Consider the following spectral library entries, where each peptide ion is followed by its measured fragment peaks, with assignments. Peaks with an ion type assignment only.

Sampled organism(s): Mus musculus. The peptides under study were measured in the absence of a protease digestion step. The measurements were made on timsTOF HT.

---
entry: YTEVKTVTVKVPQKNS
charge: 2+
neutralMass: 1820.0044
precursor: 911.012
peaks:
- {mz: 348.185, i: 10, ion: "y3"}
- {mz: 394.160, i: 9, ion: "b3"}
- {mz: 476.242, i: 30, ion: "y4"}
- {mz: 573.302, i: 100, ion: "y5"}
- {mz: 621.328, i: 3, ion: "b5"}
- {mz: 722.360, i: 19, ion: "b6"}
- {mz: 800.464, i: 7, ion: "y7"}
- {mz: 803.432, i: 25, ion: "b7-H2O"}
- {mz: 858.486, i: 19, ion: "b15^2+"}
- {mz: 858.988, i: 22, ion: "b15^2+ isotope"}
- {mz: 899.522, i: 9, ion: "y8"}
- {mz: 902.001, i: 13, ion: "precursor-H2O^2+"}
- {mz: 983.563, i: 9, ion: "y9-NH3"}
- {mz: 1000.576, i: 4, ion: "y9"}
- {mz: 1099.653, i: 13, ion: "y10"}
- {mz: 1248.723, i: 6, ion: "b11"}
Confidence in the match: very strong

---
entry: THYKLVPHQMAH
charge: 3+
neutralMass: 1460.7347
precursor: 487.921
peaks:
- {mz: 239.115, i: 22, ion: "b2"}
- {mz: 341.254, i: 8, ion: "internal-KLV"}
- {mz: 358.154, i: 16, ion: "y3"}
- {mz: 360.667, i: 30, ion: "y6^2+"}
- {mz: 405.247, i: 12, ion: "internal-YKL"}
- {mz: 454.237, i: 11, ion: "y11^3+"}
- {mz: 468.202, i: 8, ion: "y4-H2O"}
- {mz: 486.213, i: 16, ion: "y4"}
- {mz: 504.319, i: 18, ion: "internal-YKLV"}
- {mz: 530.783, i: 9, ion: "y9^2+"}
- {mz: 544.294, i: 16, ion: "b9-NH3^2+"}
- {mz: 565.256, i: 18, ion: "internal-PHQMA"}
- {mz: 612.322, i: 41, ion: "y10^2+"}
- {mz: 623.272, i: 36, ion: "y5"}
- {mz: 643.353, i: 29, ion: "b5"}
- {mz: 720.327, i: 100, ion: "y6"}
- {mz: 742.428, i: 11, ion: "b6"}
- {mz: 819.385, i: 12, ion: "y7"}
- {mz: 932.476, i: 11, ion: "y8"}
Confidence in the match: very strong